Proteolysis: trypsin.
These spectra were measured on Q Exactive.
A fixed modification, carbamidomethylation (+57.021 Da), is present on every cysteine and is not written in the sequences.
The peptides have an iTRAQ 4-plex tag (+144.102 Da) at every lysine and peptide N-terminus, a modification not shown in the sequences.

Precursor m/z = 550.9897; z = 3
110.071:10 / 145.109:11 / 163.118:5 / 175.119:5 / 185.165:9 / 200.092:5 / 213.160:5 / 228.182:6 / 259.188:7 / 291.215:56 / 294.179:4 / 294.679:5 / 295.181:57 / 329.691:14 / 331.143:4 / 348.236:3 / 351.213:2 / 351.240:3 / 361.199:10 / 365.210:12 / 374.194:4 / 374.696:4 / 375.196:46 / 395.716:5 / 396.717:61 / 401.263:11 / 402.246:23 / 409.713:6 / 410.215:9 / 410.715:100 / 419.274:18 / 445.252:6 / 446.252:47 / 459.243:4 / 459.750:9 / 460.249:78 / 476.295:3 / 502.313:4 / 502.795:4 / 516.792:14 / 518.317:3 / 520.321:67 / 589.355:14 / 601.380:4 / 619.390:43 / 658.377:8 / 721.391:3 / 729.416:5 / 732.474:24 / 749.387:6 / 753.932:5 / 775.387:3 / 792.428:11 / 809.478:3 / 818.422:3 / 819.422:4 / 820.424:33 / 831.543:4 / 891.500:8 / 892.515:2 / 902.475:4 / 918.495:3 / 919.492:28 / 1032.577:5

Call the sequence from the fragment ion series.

Precursor m/z 550.9897, charge 3+, neutral mass 1649.947 Da.

y ladder as read from the C-terminus, with water plus a proton (19.018) as the base:
y1 291.215: +272.197 = K(+144.10)
y2 419.274: +128.059 = Q
y3 520.321: +101.047 = T
y4 619.390: +99.069 = V
y5 732.474: +113.084 = L/I
y6 831.543: +99.069 = V
The last y ion falls 819.41 short of MH+, which corresponds to a gap, not read here

b-ion series, N-terminus onward, starting at 1.007 (a proton):
b? 589.355: +588.348 = a gap, not read here
b? 749.387: +160.032 = C(+57.02)
b? 820.424: +71.037 = A
b? 919.492: +99.068 = V
b? 1032.577: +113.085 = L/I

Reading, N- to C-terminus: (588.348 Da)CAVLVTQK (unresolved stretches are given as masses). Read L as L or I.

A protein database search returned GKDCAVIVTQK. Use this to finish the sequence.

(+144.10)-GK(+144.10)D weighs 588.347, for the gap of 588.348.
Peptide mass: 1649.950 Da (calculated).

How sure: high, 99%
Fragment annotation: 291.22 -> y1 | 419.27 -> y2 | 520.32 -> y3 | 619.39 -> y4 | 732.47 -> y5 | 831.54 -> y6 | 589.36 -> b3 | 295.18 -> b3²⁺ | 749.39 -> b4 | 375.20 -> b4²⁺ | 820.42 -> b5 | 410.72 -> b5²⁺ | 919.49 -> b6 | 460.25 -> b6²⁺ | 1032.58 -> b7 | 516.79 -> b7²⁺ | 401.26 -> y2-H2O | 402.25 -> y2-NH3 | 502.31 -> y3-H2O | 601.38 -> y4-H2O | 721.39 -> a4 | 792.43 -> a5 | 891.50 -> a6 | 185.17 -> internal VI-CO | 213.16 -> internal VI | 331.14 -> internal CAV | 145.11 -> whole tag